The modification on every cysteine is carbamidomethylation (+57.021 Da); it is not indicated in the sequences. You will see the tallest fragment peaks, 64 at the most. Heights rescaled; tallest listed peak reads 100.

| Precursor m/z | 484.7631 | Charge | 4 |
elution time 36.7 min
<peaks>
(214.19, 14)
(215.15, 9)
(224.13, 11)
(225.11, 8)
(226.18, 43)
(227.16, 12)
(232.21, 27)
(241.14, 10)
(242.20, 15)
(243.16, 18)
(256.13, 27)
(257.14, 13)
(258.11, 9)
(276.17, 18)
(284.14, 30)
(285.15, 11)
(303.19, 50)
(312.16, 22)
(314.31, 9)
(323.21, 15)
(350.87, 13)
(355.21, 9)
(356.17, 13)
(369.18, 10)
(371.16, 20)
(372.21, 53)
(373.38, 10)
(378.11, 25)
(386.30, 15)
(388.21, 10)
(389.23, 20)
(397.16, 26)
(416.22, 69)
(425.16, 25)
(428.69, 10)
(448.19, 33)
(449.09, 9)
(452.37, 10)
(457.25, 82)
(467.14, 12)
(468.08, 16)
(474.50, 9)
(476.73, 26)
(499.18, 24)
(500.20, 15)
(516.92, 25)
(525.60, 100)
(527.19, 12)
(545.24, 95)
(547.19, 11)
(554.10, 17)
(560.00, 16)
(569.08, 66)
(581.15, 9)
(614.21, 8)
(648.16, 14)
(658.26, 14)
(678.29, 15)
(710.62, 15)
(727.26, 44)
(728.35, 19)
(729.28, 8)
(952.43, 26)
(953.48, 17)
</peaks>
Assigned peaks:
372.21: y3
727.26: y6
952.43: y8
476.73: y8^2+
525.60: y9^2+
569.08: y10^2+
614.21: b5
499.18: b4-H2O
373.38: y3 isotope
728.35: y6 isotope
953.48: y8 isotope
Candidate: QLFQPWSPPKPEEPKK, 99%
Modifications: none | Calculated mass: 1935.0254 Da | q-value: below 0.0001 | Residues whose order the peaks leave open: Q1-P5, P9-K10, P11-E13, P14-K16

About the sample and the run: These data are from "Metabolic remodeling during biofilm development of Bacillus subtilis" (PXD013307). Species: Bacillus subtilis subsp. subtilis NCIB 3610 = ATCC 6051 = DSM 10. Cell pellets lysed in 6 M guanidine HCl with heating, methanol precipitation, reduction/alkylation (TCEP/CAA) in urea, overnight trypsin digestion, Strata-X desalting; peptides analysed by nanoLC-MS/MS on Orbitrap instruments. Sample conditions: strain: NCIB 3610; material: pellicle biofilm cells; time: 28 h. The peptides result from digestion with trypsin. Fragmentation = HCD. MS2 resolution: low (0.5 m/z tolerance).